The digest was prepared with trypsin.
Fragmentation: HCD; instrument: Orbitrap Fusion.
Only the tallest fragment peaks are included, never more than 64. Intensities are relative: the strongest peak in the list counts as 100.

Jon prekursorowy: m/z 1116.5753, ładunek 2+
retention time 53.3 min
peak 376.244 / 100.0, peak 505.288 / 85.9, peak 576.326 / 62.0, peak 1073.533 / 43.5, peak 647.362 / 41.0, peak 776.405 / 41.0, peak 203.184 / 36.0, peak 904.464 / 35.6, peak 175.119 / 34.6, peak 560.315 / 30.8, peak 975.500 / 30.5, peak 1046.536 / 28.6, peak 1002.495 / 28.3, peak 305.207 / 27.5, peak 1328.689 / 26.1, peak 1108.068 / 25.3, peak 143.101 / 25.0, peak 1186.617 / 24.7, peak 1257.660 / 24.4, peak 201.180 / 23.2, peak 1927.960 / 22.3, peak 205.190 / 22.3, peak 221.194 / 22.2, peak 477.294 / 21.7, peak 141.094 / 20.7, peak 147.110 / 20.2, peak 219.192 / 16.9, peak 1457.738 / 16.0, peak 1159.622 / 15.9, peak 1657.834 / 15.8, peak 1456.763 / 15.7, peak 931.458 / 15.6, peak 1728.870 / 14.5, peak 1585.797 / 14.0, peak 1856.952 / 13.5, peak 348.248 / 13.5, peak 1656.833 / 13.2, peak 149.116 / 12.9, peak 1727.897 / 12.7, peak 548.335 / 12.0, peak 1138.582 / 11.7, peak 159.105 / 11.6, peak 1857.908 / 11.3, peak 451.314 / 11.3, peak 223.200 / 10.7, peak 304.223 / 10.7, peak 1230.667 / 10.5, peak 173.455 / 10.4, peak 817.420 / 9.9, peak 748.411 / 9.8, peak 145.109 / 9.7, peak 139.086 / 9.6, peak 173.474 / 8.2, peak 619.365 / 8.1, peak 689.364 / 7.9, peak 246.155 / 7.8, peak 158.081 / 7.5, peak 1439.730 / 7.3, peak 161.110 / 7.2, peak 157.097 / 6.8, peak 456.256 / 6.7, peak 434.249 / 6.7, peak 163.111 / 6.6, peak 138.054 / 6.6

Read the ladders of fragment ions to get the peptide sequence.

The precursor is at m/z 1116.5753, its charge is 2+, and its neutral mass is 2231.136 Da.

y series from the C-terminal end, starting value H2O + H+ (19.018):
y1 175.119: +156.101 = R
y2 246.155: +71.036 = A
y? 560.315: +314.160 = residues left unassigned
y? 689.364: +129.049 = E
y? 817.420: +128.056 = Q
y? 931.458: +114.038 = N
y? 1002.495: +71.037 = A
y? 1073.533: +71.038 = A
y? 1186.617: +113.084 = L/I
y? 1257.660: +71.043 = A
y? 1328.689: +71.029 = A
y? 1456.763: +128.074 = Q
y? 1585.797: +129.034 = E
y? 1656.833: +71.036 = A
Between the last y ion and the whole peptide (MH+): 575.31 = residues left unassigned

Series: b; read from: N-terminus; start: a proton (1.007):
b1 376.244: +375.237 = A with the terminal +304.21
b2 505.288: +129.044 = E
b3 576.326: +71.038 = A
b4 647.362: +71.036 = A
b5 776.405: +129.043 = E
b6 904.464: +128.059 = Q
b7 975.500: +71.036 = A
b8 1046.536: +71.036 = A
b9 1159.622: +113.086 = L/I
b10 1230.667: +71.045 = A

What the steps support is (itraq8)-AEAAEQAALAANQE[gap 314.160]AR; they leave the rest open. Mass does not tell L from I, so L stands for either.

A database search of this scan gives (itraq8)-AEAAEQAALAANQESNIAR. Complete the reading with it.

- SNI: calculated 314.159, observed 314.160
Its calculated mass is 2231.145 Da, and the precursor gives 2231.136.

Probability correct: 0.99
Fragment ions: 175.12 (y1), 246.16 (y2), 376.24 (b1), 456.26 (y4-17), 477.29 (a2), 505.29 (b2), 548.34 (a3), 560.32 (y5), 576.33 (b3), 647.36 (b4), 689.36 (y6), 748.41 (a5), 776.41 (b5), 817.42 (y7), 904.46 (b6), 931.46 (y8), 975.50 (b7), 1002.50 (y9), 1046.54 (b8), 1073.53 (y10), 1108.07 (parent-17(2+)), 1159.62 (b9), 1186.62 (y11), 1230.67 (b10), 1257.66 (y12), 1328.69 (y13), 1439.73 (y14-17), 1456.76 (y14), 1585.80 (y15), 1656.83 (y16), 1657.83 (y16 isotope), 1727.90 (y17)